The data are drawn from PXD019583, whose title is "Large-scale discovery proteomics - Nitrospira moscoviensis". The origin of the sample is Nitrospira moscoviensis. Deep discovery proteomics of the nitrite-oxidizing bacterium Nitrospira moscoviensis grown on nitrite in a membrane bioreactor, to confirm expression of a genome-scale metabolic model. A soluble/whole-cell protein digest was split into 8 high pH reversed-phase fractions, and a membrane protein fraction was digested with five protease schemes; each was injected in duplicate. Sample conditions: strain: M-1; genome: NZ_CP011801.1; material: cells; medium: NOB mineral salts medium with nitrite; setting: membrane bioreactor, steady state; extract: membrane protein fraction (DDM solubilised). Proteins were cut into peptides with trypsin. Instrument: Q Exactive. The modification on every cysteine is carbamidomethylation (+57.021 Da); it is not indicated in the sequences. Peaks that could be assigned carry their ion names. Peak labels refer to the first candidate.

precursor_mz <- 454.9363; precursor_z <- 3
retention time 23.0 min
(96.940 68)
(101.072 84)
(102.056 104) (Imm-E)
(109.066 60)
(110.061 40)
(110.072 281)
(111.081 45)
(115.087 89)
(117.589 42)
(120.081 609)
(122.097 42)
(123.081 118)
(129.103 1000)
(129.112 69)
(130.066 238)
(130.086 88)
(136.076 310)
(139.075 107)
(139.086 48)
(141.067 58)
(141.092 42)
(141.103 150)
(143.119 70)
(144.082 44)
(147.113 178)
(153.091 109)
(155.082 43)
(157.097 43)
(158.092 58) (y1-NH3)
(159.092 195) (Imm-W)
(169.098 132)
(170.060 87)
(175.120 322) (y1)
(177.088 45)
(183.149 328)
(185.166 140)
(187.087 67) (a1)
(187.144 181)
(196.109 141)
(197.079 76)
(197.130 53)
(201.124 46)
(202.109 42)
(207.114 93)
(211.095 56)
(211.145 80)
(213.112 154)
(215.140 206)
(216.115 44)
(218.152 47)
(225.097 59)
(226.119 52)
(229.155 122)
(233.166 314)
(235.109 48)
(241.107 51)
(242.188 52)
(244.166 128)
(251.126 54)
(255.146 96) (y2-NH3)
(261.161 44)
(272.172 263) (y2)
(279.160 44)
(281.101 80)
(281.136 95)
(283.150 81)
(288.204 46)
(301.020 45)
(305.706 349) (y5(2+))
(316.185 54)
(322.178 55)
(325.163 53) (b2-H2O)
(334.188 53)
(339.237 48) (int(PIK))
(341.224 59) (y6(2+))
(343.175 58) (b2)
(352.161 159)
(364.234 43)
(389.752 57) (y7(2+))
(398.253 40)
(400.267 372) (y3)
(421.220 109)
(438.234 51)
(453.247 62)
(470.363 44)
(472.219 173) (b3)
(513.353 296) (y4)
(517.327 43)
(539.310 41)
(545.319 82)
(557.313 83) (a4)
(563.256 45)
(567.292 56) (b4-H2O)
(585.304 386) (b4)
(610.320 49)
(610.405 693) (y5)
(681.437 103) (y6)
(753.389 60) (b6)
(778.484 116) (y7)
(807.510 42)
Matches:
  (fo)-WKELPAPIKPR - 85%
  something else - 15%
Calculated monoisotopic mass: 1361.7820 Da | Bond coverage: 9 of 10 | Observed mass: 1361.787 Da